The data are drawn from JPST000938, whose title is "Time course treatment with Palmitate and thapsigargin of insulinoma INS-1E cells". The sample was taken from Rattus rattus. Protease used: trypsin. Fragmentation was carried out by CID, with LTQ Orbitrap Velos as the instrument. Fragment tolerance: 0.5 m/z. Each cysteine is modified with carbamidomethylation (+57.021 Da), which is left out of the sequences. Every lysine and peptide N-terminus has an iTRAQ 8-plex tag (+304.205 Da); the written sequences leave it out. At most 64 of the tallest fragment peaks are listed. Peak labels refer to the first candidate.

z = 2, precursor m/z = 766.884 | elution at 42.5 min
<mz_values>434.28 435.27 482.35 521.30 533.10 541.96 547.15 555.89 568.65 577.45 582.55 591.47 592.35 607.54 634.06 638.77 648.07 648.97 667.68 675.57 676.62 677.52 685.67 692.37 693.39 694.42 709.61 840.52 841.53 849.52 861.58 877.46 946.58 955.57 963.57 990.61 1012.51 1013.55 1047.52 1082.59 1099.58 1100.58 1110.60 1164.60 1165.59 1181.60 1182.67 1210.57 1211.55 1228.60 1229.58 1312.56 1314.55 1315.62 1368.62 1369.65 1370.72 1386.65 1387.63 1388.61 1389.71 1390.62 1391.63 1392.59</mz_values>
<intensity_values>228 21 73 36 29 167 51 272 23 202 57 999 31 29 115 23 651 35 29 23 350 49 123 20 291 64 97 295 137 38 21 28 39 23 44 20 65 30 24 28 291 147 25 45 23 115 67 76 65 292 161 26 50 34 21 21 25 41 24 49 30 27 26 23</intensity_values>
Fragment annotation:
  434.28 b(1)
  435.27 b(1) isotope
  521.30 b(2)
  555.89 b(7)^2
  591.47 b(8)^2
  648.07 b(9)^2
  676.62 b(10)^2
  693.39 b(4)
  694.42 b(4) isotope
  840.52 y(7)
  841.53 y(7) isotope
  849.52 b(5)
  946.58 b(6)-NH3
  955.57 y(8)
  963.57 b(6)
  1012.51 y(9)
  1013.55 y(9) isotope
  1099.58 y(10)
  1100.58 y(10) isotope
  1110.60 b(7)
  1164.60 b(8)-NH3
  1165.59 b(8)-NH3 isotope
  1181.60 b(8)
  1182.67 b(8) isotope
ID: ESGDRNFAIGY, 0.99
Elemental formula: C60[13C]7H101N18[15N]O22
Monoisotopic mass: 1531.7574 Da
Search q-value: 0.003
Termini: one end was not made by the enzyme